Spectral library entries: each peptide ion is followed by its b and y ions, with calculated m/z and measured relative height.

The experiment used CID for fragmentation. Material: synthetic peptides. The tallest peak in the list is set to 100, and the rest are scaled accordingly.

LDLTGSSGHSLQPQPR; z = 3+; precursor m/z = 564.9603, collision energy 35
175.119 (2) (y1)
229.118 (12) (b2)
249.145 (9) (y4^2)
272.172 (5) (y2)
313.174 (1) (y5^2)
342.202 (9) (b3)
400.230 (2) (y3)
413.233 (1) (y7^2)
434.712 (1) (b9^2)
443.250 (17) (b4)
481.762 (1) (y8^2)
497.283 (48) (y4)
500.271 (6) (b5)
510.273 (9) (y9^2)
534.770 (8) (b11^2)
553.789 (30) (y10^2)
587.304 (5) (b6)
597.305 (18) (y11^2)
598.799 (22) (b12^2)
625.342 (8) (y5)
625.815 (82) (y12^2)
647.325 (1) (b13^2)
674.336 (2) (b7)
676.339 (96) (y13^2)
731.357 (1) (b8)
732.881 (100) (y14^2)
738.426 (3) (y6)
790.395 (13) (y15^2)
825.458 (1) (y7)
868.416 (1) (b9)
955.448 (5) (b10)
1019.538 (1) (y9)
1068.532 (2) (b11)
1193.602 (1) (y11)
1196.591 (3) (b12)

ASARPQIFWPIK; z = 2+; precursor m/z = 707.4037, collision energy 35
230.114 (1) (b3)
260.197 (2) (y2)
306.167 (1) (b6^2)
357.250 (37) (y3)
362.709 (1) (b7^2)
386.215 (5) (b4)
402.244 (1) (y6^2)
436.243 (3) (b8^2)
466.274 (1) (y7^2)
483.267 (1) (b5)
514.800 (1) (y8^2)
529.283 (16) (b9^2)
543.329 (12) (y4)
577.809 (28) (b10^2)
592.851 (1) (y9^2)
611.326 (3) (b6)
628.369 (2) (y10^2)
634.351 (2) (b11^2)
671.885 (1) (y11^2)
690.397 (8) (y5)
724.410 (10) (b7)
803.481 (2) (y6)
871.478 (34) (b8)
931.540 (1) (y7)
1028.593 (11) (y8)
1057.558 (100) (b9)
1154.611 (1) (b10)
1184.694 (1) (y9)
1255.731 (1) (y10)
1267.695 (20) (b11)

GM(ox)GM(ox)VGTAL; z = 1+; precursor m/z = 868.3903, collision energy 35
262.086 (1) (b3)
304.187 (1) (y3)
361.208 (2) (y4)
409.121 (22) (b4)
460.277 (14) (y5)
508.189 (51) (b5)
565.211 (18) (b6)
607.312 (5) (y6)
664.333 (35) (y7)
666.259 (36) (b7)
737.296 (100) (b8)
811.369 (1) (y8)

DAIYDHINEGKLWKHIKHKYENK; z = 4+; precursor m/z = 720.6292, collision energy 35
227.790 (1) (y5^3)
261.156 (2) (y2)
273.477 (1) (y6^3)
300.155 (4) (b3)
358.156 (1) (b6^2)
390.198 (1) (y3)
399.556 (1) (y9^3)
409.711 (3) (y6^2)
414.698 (1) (b7^2)
419.535 (1) (b11^3)
442.254 (1) (y10^3)
457.230 (1) (b12^3)
463.219 (1) (b4)
473.759 (1) (y7^2)
504.281 (1) (y11^3)
530.301 (1) (y8^2)
536.241 (1) (b9^2)
541.975 (2) (y12^3)
553.262 (3) (y4)
561.954 (1) (b14^3)
578.246 (1) (b5)
584.674 (2) (y13^3)
598.830 (8) (y9^2)
603.681 (8) (y14^3)
607.641 (1) (b15^3)
628.799 (1) (b11^2)
645.336 (2) (b16^3)
646.695 (2) (y15^3)
662.878 (6) (y10^2)
684.709 (4) (y16^3)
685.341 (5) (b12^2)
715.305 (1) (b6)
733.720 (1) (b18^3)
755.917 (7) (y11^2)
768.090 (30) (y18^3)
776.418 (3) (b19^3)
778.381 (2) (b13^2)
812.460 (9) (y12^2)
818.416 (13) (y6)
828.389 (2) (b7)
830.773 (1) (b20^3)
842.428 (4) (b14^2)
860.787 (100) (y20^3)
873.787 (18) (b21^3)
905.018 (1) (y14^2)
922.161 (1) (y22^3)
942.432 (1) (b8)
946.510 (3) (y7)
969.539 (2) (y15^2)
1031.547 (4) (b17^2)
1059.595 (1) (y8)
1071.474 (5) (b9)
1083.103 (1) (y17^2)
1128.496 (1) (b10)
1151.632 (1) (y18^2)
1164.124 (1) (b19^2)
1196.653 (1) (y9)
1209.146 (1) (y19^2)
1256.591 (1) (b11)
1369.675 (1) (b12)